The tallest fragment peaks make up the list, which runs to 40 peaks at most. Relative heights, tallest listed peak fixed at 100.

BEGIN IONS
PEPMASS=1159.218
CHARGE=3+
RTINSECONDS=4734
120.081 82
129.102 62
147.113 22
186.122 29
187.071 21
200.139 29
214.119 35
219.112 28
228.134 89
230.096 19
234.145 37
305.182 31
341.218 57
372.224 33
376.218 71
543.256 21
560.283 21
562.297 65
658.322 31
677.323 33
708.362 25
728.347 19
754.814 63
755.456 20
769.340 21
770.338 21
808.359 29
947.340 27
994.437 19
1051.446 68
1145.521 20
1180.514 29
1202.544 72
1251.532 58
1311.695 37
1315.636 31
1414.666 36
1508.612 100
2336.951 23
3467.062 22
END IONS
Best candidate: FALNNPEMVEGLVLINVNPC(+57.02)AEGWMDWAASK, confident
Modified residues: carbamidomethylation on C20 | Chemical formula: C155H235N39O46S3 | Calculated mass: 3474.6411 Da | Matched intensity: 80% | Bond coverage: 17 of 30 | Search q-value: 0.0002 | Species: Homo sapiens | Measured neutral mass: 3474.632 Da | Order taken from the database: F1-A2, L3-N5, P6-E10, V13-N18, P19-C20
What each peak is:
mz,ion
147.11,y1+ +K
234.15,y2+ +S
305.18,y3+ +A
376.22,y4+ +A
562.30,y5+ +W
677.32,y6+ +D
808.36,y7+ +M
994.44,y8+ +W
1051.45,y9+ +G
1180.51,y10+ +E
1251.53,y11+ +A
1508.61,y13+ +PC(+57.02)
754.81,y13++
219.11,b2+ +FA
560.28,b5+ +LNN
1145.52,b10+
1202.54,b11+ +G
1315.64,b12+ +L
129.10,y1-H2O+
543.26,b5-NH3+
769.34,b7-NH3+
186.12,int NV-CO
187.07,int EG
200.14,int LN-CO
214.12,int NV
228.13,int LN
341.22,int LIN
120.08,imm. F

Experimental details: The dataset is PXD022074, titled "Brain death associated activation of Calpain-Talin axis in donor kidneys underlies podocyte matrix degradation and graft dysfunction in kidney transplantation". The sample was sourced from Homo sapiens. Sample conditions: run type: fraction series; material: kidney cortex biopsy, pooled; fraction: gel slice 15. The digest was prepared with trypsin. Source instrument: Q Exactive HF.